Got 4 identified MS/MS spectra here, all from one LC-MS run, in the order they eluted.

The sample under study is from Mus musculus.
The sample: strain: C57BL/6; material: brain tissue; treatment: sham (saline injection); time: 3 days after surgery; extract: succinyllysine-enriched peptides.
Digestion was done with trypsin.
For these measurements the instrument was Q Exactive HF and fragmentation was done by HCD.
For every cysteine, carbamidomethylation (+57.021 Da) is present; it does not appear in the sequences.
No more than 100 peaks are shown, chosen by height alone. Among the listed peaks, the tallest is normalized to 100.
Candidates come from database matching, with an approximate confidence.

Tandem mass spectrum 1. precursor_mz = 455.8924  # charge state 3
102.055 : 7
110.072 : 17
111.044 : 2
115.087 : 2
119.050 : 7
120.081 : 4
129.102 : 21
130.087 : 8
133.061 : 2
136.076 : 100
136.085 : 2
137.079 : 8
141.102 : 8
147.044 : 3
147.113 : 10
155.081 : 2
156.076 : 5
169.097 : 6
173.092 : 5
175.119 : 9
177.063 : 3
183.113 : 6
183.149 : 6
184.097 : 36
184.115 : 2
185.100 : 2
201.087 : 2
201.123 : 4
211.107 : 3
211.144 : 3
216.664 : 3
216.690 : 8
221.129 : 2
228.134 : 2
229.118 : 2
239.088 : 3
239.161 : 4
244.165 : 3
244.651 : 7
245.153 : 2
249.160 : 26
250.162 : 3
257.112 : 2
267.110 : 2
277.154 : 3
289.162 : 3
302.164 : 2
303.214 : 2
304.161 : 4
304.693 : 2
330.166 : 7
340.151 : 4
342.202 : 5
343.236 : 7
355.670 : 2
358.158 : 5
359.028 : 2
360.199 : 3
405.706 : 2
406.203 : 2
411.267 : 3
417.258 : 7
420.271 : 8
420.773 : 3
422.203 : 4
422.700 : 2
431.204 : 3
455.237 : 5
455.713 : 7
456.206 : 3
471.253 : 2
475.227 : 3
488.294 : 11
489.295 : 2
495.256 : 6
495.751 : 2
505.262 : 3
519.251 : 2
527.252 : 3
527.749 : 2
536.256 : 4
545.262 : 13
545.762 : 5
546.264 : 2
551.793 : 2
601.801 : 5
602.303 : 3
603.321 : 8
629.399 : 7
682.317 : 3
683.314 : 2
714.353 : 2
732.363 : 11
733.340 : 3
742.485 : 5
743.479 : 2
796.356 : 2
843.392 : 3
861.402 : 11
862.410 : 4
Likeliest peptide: YLK[Succinyl]EEDANRK, probability 0.99
Measured neutral mass: 1364.655 Da; Order not fixed by the main ion series: none
Peak identities:
* 102.06 = imm(E)
* 129.10 = y1-H2O
* 130.09 = y1-NH3
* 136.08 = imm(Y)
* 137.08 = imm(Y) iso1
* 147.11 = y1
* 244.65 = y4 2+
* 245.15 = y4 2+ iso1
* 249.16 = a2
* 250.16 = a2 iso1
* 277.15 = b2
* 302.16 = y5 2+
* 303.21 = y2
* 330.17 = internal K[Succinyl]E-CO
* 340.15 = internal K[Succinyl]E-H2O
* 342.20 = internal LK[Succinyl]
* 358.16 = internal K[Succinyl]E
* 417.26 = y3
* 422.20 = y7-H2O 2+
* 431.20 = y7 2+
* 488.29 = y4
* 489.30 = y4 iso1
* 505.26 = b3
* 536.26 = y8-H2O 2+
* 545.26 = y8 2+
* 545.76 = y8 2+ iso1
* 546.26 = y8 2+ iso2
* 601.80 = y9 2+
* 602.30 = y9 2+ iso1
* 603.32 = y5
* 714.35 = y6-H2O
* 732.36 = y6
* 843.39 = y7-H2O
* 861.40 = y7
* 862.41 = y7 iso1

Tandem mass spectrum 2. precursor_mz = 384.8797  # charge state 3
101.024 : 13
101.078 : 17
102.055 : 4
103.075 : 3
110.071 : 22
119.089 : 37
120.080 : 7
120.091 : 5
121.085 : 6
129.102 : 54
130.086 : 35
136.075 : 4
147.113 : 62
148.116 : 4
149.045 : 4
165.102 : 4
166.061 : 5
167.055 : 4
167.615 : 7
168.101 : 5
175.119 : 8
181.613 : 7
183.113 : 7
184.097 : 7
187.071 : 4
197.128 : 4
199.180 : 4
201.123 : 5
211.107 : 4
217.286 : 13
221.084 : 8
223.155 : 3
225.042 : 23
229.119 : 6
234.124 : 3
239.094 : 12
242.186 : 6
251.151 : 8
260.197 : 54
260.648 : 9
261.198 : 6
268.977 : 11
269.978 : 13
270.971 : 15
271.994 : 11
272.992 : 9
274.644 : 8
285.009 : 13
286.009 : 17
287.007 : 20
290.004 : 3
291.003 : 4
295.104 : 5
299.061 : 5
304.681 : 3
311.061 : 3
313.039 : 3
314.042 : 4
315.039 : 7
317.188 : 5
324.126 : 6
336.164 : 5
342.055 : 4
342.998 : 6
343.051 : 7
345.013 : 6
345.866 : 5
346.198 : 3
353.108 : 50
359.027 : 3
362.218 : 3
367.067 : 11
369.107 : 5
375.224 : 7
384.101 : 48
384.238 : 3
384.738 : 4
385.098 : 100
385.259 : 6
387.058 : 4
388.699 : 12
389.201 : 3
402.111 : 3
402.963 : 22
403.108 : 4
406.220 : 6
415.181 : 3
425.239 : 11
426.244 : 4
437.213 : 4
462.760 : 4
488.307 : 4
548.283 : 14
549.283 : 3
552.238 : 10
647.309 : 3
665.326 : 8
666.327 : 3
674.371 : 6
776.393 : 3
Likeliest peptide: K[Succinyl]IHGEIDIK, probability 0.99
Measured neutral mass: 1151.617 Da; Order not fixed by the main ion series: G4-E5
Peak identities:
* 102.06 = imm(E)
* 110.07 = imm(H)
* 129.10 = y1-H2O
* 130.09 = y1-NH3
* 147.11 = y1
* 148.12 = y1 iso1
* 201.12 = a1
* 242.19 = y2-H2O
* 260.20 = y2
* 261.20 = y2 iso1
* 375.22 = y3
* 406.22 = y7 2+
* 415.18 = internal GEID
* 437.21 = internal IHGE
* 462.76 = y8 2+
* 488.31 = y4
* 647.31 = b5-H2O
* 665.33 = b5
* 666.33 = b5 iso1
* 674.37 = y6

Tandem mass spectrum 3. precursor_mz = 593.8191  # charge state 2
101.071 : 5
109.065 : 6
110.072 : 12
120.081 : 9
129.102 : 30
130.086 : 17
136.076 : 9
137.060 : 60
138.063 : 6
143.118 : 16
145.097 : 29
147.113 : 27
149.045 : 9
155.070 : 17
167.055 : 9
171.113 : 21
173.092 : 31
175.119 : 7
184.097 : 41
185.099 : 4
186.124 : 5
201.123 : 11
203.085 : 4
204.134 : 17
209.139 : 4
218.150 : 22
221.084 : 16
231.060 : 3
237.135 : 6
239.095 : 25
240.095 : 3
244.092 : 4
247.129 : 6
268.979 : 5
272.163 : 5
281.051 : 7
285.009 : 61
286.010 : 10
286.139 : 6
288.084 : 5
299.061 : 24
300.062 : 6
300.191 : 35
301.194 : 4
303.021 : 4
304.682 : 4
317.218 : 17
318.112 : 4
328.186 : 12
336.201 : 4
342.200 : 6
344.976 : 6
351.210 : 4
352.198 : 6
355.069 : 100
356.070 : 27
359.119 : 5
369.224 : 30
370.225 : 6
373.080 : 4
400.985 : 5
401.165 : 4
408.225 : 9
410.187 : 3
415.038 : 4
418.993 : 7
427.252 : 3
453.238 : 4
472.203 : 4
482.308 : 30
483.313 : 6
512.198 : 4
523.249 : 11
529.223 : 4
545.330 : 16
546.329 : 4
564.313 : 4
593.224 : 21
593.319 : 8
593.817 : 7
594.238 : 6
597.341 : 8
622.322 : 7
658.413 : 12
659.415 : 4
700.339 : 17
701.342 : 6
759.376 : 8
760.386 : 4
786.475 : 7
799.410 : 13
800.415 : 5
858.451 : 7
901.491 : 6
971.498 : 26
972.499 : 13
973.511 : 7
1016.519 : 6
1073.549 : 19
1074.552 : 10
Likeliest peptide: LGDDQLK[Succinyl]VAK, probability 0.99
Measured neutral mass: 1185.624 Da; Order not fixed by the main ion series: none
Peak identities:
* 101.07 = imm(Q)
* 129.10 = y1-H2O
* 130.09 = y1-NH3
* 143.12 = a2
* 147.11 = y1
* 171.11 = b2
* 201.12 = y2-NH3
* 218.15 = y2
* 286.14 = b3
* 288.08 = internal GDD
* 300.19 = y3-NH3
* 301.19 = y3-NH3 iso1
* 317.22 = y3
* 359.12 = internal DDQ
* 401.17 = b4
* 472.20 = internal DDQL
* 512.20 = b5-NH3
* 529.22 = b5
* 545.33 = y4
* 546.33 = y4 iso1
* 593.82 = precursor 2+
* 658.41 = y5
* 659.42 = y5 iso1
* 786.48 = y6
* 901.49 = y7
* 1016.52 = y8
* 1073.55 = y9
* 1074.55 = y9 iso1

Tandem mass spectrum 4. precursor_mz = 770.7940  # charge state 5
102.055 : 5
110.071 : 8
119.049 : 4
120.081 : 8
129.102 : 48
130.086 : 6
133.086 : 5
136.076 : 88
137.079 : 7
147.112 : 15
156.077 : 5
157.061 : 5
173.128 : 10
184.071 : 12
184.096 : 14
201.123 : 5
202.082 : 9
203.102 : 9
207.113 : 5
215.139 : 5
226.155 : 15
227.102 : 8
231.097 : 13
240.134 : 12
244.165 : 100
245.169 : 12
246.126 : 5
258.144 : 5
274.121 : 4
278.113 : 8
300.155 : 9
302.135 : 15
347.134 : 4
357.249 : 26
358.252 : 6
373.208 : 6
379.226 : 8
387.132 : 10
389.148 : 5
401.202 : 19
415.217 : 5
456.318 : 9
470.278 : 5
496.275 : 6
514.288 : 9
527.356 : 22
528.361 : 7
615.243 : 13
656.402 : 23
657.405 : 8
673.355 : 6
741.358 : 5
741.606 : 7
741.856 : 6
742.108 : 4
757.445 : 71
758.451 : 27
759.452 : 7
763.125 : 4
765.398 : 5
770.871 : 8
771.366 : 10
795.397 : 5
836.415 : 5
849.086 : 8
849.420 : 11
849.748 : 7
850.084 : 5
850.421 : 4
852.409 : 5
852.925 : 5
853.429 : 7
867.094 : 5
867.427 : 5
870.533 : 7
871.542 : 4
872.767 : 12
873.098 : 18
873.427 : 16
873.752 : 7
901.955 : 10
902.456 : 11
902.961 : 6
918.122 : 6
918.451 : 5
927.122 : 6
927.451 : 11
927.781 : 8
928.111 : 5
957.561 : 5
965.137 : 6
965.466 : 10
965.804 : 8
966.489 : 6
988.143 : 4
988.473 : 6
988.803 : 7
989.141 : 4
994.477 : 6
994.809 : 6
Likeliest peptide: KETSNLYK[Succinyl]IQFHNVKPECLDAYNSLTEAVLPK, probability 0.99
Measured neutral mass: 3848.934 Da; Order not fixed by the main ion series: K1-E2, T3-L6, K8-H12, N13-V14, K15-D20
Peak identities:
* 102.06 = imm(E)
* 110.07 = imm(H)
* 120.08 = imm(F)
* 129.10 = y1-H2O
* 130.09 = y1-NH3
* 136.08 = imm(Y)
* 137.08 = imm(Y) iso1
* 147.11 = y1
* 173.13 = internal SL-CO
* 184.07 = internal SN-H2O
* 201.12 = internal SL
* 202.08 = internal SN
* 203.10 = internal ET-CO
* 215.14 = internal LT
* 226.16 = y2-H2O
* 227.10 = internal PE
* 231.10 = internal ET
* 240.13 = b2-H2O
* 244.17 = y2
* 245.17 = y2 iso1
* 246.13 = internal CL-CO
* 258.14 = b2
* 274.12 = internal CL
* 278.11 = internal YN
* 300.16 = internal LDA
* 302.14 = internal TEA
* 357.25 = y3
* 358.25 = y3 iso1
* 379.23 = y7 2+
* 387.13 = internal PEC
* 389.15 = internal CLD
* 401.20 = internal TEAV
* 415.22 = internal LTEA
* 456.32 = y4
* 470.28 = y9-H2O 2+
* 527.36 = y5
* 528.36 = y5 iso1
* 615.24 = internal PECLD
* 656.40 = y6
* 657.41 = y6 iso1
* 673.36 = b6
* 757.45 = y7
* 758.45 = y7 iso1
* 759.45 = y7 iso2
* 795.40 = b12 2+
* 836.42 = b7
* 849.09 = b20 3+
* 849.42 = b20 3+ iso1
* 849.75 = b20 3+ iso2
* 850.08 = b20 3+ iso3
* 870.53 = y8
* 871.54 = y8 iso1
* 872.77 = b21 3+
* 873.10 = b21 3+ iso1
* 873.43 = b21 3+ iso2
* 901.96 = b14 2+
* 902.46 = b14 2+ iso1
* 902.96 = b14 2+ iso2
* 927.12 = b22 3+
* 927.45 = b22 3+ iso1
* 927.78 = b22 3+ iso2
* 928.11 = b22 3+ iso3
* 957.56 = y9
* 965.14 = b23 3+
* 965.47 = b23 3+ iso1
* 965.80 = b23 3+ iso2